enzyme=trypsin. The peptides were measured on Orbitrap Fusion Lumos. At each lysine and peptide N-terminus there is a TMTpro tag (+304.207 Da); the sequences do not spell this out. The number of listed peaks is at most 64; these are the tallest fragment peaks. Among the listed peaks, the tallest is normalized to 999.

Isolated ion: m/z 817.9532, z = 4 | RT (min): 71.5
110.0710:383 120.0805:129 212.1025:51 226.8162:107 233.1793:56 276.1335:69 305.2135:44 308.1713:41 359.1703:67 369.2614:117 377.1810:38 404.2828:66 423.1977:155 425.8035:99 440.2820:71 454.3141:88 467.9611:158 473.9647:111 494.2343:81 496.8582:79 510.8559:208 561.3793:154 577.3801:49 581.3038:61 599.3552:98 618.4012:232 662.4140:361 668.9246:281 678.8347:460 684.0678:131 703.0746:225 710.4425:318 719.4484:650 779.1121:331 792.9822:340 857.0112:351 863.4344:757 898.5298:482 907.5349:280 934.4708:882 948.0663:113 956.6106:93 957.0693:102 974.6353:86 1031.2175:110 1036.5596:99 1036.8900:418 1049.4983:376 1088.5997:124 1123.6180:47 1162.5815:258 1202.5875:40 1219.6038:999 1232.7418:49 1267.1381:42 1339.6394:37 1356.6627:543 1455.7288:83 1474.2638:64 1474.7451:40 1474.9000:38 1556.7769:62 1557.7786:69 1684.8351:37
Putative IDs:
#1 KLGLTNTTFQTVHGLDAPGQFSTAR | 0.99
Modifications: only the fixed ones; Calculated mass: 3267.7861 Da; Mass error: -0.7 ppm; Precursor neutral mass: 3267.784 Da; Residues whose order the peaks leave open: P18-Q20, F21-R25
Peak assignments: y5 at 581.3038 | y8 at 863.4344 | y9 at 934.4708 | y10 at 1049.4983 | y11 at 1162.5815 | y12 at 1219.6038 | y13 at 1356.6627 | y13++ at 678.8347 | y14 at 1455.7288 | y15 at 1556.7769 | y16 at 1684.8351 | b1++ at 369.2614 | b2++ at 425.8035 | b3++ at 454.3141 | b4++ at 510.8559 | b5++ at 561.3793 | b6++ at 618.4012 | b7++ at 668.9246 | b8++ at 719.4484 | b9++ at 792.9822 | b10++ at 857.0112 | b11++ at 907.5349 | b12++ at 957.0693 | b13+++ at 684.0678 | b14+++ at 703.0746 | b16+++ at 779.1121 | y12-NH3 at 1202.5875 | y13-NH3 at 1339.6394 | b8-H2O++ at 710.4425 | b11-H2O++ at 898.5298 | b12-H2O++ at 948.0663 | internal FQ at 276.1335 | internal HGL at 308.1713 | internal TFQ-H2O at 359.1703 | internal TFQ at 377.1810 | internal HGLD at 423.1977 | Imm-H at 110.0710 | Imm-F at 120.0805 | intact tag at 305.2135 | y15 13C at 1557.7786